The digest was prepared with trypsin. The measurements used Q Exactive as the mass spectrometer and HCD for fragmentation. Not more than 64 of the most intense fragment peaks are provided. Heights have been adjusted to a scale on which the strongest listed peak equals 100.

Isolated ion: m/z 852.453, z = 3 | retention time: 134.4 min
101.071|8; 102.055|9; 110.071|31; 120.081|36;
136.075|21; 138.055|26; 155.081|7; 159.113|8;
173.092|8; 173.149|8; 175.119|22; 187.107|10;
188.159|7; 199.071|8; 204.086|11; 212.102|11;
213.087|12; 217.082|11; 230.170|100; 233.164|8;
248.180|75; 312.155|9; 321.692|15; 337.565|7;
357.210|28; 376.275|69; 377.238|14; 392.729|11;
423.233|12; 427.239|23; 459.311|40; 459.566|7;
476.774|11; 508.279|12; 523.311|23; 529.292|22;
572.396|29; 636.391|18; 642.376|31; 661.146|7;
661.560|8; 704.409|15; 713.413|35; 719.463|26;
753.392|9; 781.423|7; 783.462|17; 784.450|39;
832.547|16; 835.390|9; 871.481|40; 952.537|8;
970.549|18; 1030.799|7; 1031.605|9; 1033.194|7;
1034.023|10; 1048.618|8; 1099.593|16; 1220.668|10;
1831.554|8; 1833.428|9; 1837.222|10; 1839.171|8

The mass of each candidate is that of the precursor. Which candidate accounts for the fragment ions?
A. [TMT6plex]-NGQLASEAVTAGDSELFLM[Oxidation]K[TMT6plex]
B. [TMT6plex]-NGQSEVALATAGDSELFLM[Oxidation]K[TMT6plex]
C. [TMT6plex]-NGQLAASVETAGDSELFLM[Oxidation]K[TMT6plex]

Result: C, [TMT6plex]-NGQLAASVETAGDSELFLM[Oxidation]K[TMT6plex]. A count of matched b and y ions gives 8 for A, 6 for B and 11 for C.

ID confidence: 0.99
Fragment matches: 230.170 = intact tag, 376.275 = y1+, 459.311 = y2-CH4SO+, 871.481 = b7+, 784.450 = b6+, 120.081 = imm(F), 713.413 = b5+, 642.376 = b4+, 572.396 = y3-CH4SO+, 719.463 = y4-CH4SO+, 523.311 = y2+, 529.292 = b3+, 636.391 = y3+, 970.549 = b8+, 783.462 = y4+, 1099.593 = b9+, 832.547 = y5-CH4SO+, 1220.668 = y9-CH4SO+, 102.055 = imm(E), 101.071 = imm(Q), 1048.618 = y7-CH4SO+, 952.537 = b8-H2O+